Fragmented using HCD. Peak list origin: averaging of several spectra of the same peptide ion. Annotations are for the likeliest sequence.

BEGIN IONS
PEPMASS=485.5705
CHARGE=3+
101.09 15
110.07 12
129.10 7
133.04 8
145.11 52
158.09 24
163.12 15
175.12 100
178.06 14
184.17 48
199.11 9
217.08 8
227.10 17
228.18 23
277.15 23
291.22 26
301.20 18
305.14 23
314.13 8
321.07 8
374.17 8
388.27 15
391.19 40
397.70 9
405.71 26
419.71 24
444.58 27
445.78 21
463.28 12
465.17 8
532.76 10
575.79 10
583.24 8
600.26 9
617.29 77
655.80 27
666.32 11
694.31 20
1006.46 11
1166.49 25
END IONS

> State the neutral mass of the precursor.
M = (m/z − 1.00728) × 3 = 1453.690 Da.

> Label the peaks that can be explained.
{"C(cam) immonium": 133.04, "cleaved tag": 145.11, "y1-17": 158.09, "y1": 175.12, "int(PE-28)": 199.11, "int(ES)": 217.08, "int(PE)": 227.10, "a1": 277.15, "b1": 305.14, "int(PES)": 314.13, "y3-17": 374.17, "y3": 391.19, "b4^2": 419.71, "b2": 465.17, "b6^2": 532.76, "y8^2": 575.79, "y5-17": 600.26, "y5": 617.29}

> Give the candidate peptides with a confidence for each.
(itraq4)-C(cam)C(cam)TK(itraq4)PESER
Posterior probability: 99%

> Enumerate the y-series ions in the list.
y1, y3, y5 and y8.